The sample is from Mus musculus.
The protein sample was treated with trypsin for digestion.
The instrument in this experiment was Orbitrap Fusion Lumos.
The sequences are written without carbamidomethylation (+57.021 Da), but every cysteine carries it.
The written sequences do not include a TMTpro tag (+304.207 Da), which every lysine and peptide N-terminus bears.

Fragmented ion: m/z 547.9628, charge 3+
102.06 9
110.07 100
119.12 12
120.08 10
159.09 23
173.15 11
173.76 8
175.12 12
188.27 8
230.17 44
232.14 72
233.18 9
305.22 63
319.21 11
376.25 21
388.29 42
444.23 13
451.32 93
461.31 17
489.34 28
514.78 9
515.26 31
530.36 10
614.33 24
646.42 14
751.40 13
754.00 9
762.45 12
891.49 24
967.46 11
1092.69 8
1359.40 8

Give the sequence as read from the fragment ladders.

Taking the precursor at m/z 547.9628 with its charge of 3+, we get a neutral mass of 1640.867 Da.

y series, C-terminal residue first, counted from water plus a proton (19.018):
y1 175.12: +156.10 = R
y2 232.14: +57.02 = G
y4 444.23: +212.09 = a gap that fits D + P (order open)
y5 515.26: +71.03 = A
y6 614.33: +99.07 = V
y7 751.40: +137.07 = H
y9 967.46: +216.06 = a gap that fits D + T, or E + S (order open)
Interval from the last y ion to the full peptide (MH+): 674.41 = a gap of unknown composition

b ladder as read from the N-terminus, with a proton (1.007) as the base:
b1 376.25: +375.24 = A with the terminal +304.21
b2 489.34: +113.09 = L/I
b4 762.45: +273.11 = a gap that fits C(+57.02) + L/I, or S + W (order open)
b5 891.49: +129.04 = E

Between the cleavages of b 489.34 and y 967.46, by the precursor mass: 186.08 = W
Between the cleavages of b 762.45 and y 967.46, by the precursor mass: 87.03 = S

Combined: ALWSEHVA<212.09>GR. These steps give only the mass of each gap. Mass does not tell L from I, so L stands for either.

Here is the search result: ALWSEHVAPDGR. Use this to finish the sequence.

- PD: calculated 212.080, observed 212.09
Whole peptide: calculated 1640.860 Da, measured 1640.867.

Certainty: very strong, 99%
Annotation: 102.06 [immonium E], 110.07 [immonium H], 159.09 [immonium W], 175.12 [y1], 232.14 [y2], 305.22 [cleaved tag], 376.25 [b1], 444.23 [y4], 489.34 [b2], 514.78 [b6^2+], 515.26 [y5], 614.33 [y6], 751.40 [y7], 762.45 [b4], 891.49 [b5], 967.46 [y9]